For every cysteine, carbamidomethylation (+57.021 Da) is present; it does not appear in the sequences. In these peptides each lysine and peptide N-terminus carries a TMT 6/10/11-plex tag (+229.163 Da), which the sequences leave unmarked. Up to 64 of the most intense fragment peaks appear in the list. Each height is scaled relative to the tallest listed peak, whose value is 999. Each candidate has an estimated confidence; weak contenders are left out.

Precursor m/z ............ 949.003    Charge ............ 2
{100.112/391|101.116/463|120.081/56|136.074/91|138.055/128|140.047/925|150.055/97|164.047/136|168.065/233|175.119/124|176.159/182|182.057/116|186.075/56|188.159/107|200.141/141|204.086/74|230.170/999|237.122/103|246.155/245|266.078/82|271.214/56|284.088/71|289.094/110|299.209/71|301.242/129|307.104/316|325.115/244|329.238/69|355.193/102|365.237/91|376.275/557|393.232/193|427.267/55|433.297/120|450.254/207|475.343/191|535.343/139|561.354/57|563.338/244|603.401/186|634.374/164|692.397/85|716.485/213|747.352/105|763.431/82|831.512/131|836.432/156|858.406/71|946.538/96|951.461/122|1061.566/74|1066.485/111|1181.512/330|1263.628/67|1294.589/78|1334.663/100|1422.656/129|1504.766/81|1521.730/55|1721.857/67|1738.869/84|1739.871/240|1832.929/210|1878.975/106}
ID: YGIASDDDDIQVK (prob. 99%)
Molecular formula: C77[13C]8H135N17[15N]2O29; Calculated monoisotopic mass: 1895.9882 Da; Share of listed intensity explained: 44%; Bonds covered: 11 of 12; Measured neutral mass: 1895.991 Da; Residues whose order the peaks leave open: S5-D6
What each peak is: 376.275: y1, 475.343: y2, 603.401: y3, 716.485: y4, 831.512: y5, 946.538: y6, 1061.566: y7, 1263.628: y9, 1334.663: y10, 1504.766: y12, 393.232: b1, 450.254: b2, 563.338: b3, 634.374: b4, 836.432: b6, 951.461: b7, 1066.485: b8, 1181.512: b9, 1294.589: b10, 1422.656: b11, 1521.730: b12, 365.237: a1, 535.343: a3, 136.074: imm(Y), 230.170: cleaved tag

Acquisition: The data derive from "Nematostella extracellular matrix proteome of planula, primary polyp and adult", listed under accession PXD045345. Species sampled: Nematostella vectensis. Sample details: material: decellularized mesoglea (extracellular matrix). Enzymatic digestion was performed using trypsin. Spectrometer: Q Exactive.